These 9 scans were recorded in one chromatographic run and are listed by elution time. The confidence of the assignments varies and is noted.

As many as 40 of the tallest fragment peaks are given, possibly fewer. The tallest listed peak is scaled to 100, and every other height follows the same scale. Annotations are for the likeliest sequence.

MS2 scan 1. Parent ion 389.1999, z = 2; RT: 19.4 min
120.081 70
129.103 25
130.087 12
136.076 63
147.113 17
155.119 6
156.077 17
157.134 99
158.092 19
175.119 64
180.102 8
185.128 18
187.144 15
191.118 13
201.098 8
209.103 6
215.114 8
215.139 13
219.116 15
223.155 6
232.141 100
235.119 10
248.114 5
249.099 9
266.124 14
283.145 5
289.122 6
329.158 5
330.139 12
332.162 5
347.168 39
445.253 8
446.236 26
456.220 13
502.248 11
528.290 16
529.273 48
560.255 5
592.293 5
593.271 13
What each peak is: nothing assigned
Suggested sequence: no reliable match

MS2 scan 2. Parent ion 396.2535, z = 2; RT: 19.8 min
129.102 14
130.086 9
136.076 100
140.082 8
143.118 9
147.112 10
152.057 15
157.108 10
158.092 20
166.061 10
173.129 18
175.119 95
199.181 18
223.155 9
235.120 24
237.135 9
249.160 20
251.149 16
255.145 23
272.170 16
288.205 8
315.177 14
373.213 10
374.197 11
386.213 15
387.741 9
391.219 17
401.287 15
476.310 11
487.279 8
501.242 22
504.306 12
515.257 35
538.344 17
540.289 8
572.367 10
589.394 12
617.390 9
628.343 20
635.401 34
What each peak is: nothing assigned
Suggested sequence: not identified

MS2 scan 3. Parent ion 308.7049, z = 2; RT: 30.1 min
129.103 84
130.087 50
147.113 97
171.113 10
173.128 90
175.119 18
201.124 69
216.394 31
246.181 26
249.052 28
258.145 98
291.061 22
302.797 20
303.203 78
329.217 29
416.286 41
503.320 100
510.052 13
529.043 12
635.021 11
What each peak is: nothing assigned
Suggested sequence: unassigned

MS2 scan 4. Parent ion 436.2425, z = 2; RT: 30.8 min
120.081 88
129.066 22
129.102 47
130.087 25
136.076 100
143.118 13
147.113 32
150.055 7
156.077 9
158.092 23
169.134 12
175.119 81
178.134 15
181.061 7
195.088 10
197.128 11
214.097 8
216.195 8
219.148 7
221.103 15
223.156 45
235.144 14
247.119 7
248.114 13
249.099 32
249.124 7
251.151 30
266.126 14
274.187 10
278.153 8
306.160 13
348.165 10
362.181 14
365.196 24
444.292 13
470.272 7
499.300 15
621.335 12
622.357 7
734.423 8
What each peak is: nothing assigned
Suggested sequence: no peptide assigned

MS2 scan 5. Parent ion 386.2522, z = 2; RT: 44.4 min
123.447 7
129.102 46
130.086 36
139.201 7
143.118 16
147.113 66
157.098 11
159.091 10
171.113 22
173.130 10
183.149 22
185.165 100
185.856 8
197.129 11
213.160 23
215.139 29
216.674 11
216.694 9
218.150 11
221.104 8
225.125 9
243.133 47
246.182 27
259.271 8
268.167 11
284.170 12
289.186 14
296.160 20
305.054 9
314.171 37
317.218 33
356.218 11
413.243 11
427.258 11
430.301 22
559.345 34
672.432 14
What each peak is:
y1 +K: 147.11
y2 +V: 246.18
y3 +A: 317.22
y4 +I: 430.30
y5 +E: 559.35
y6 +I: 672.43
b2 +VI: 213.16
y1-H2O: 129.10
y1-NH3: 130.09
a2: 185.17
internal AV-CO: 143.12
internal AV: 171.11
internal IE-CO: 215.14
internal IE-H2O: 225.13
internal IE: 243.13
internal EIA-H2O: 296.16
internal EIA: 314.17
internal IEI: 356.22
internal IEIA: 427.26
Suggested sequence: VIEIAVK, 95%

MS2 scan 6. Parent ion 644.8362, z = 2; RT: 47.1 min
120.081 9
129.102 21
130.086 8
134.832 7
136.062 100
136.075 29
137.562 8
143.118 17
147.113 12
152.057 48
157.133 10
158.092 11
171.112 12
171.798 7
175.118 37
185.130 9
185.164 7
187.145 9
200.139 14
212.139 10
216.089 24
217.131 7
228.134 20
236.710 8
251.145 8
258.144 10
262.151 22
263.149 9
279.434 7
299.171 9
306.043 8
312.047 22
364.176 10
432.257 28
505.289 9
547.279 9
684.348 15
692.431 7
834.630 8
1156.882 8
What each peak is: nothing assigned
Suggested sequence: unidentified

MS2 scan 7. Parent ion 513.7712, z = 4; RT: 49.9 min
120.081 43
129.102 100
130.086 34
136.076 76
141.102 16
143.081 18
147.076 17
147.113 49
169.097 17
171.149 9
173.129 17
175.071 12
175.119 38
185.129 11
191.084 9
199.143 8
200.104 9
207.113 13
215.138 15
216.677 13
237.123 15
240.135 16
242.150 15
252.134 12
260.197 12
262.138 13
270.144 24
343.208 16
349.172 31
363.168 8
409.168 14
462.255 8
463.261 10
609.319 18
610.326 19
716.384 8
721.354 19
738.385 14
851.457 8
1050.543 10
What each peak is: nothing assigned
Suggested sequence: not identified

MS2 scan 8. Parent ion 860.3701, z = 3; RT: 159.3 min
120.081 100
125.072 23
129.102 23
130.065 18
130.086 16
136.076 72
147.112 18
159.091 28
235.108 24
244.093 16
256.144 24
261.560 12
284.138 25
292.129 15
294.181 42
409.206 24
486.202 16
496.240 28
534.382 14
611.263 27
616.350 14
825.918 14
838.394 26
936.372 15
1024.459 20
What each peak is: nothing assigned
Suggested sequence: unidentified

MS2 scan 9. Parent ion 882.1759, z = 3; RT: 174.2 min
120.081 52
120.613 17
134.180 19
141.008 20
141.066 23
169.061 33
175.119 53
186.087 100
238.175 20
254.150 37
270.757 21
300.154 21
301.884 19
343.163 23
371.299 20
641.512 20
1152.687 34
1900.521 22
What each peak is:
y1 +R: 175.12
y10: 1152.69
b2 +AN: 186.09
b2-NH3: 169.06
internal IND: 343.16
Suggested sequence: ANINDIGGILELIRPLEQQGILVR, 60%

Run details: The study's record names Candida albicans and Proteus mirabilis HI4320. Sample details: strain: HI4320; medium: KBM cell culture medium; treatment: none (unconditioned medium); time: 5 h. Peptides were generated by digestion with trypsin. Run on Q Exactive HF.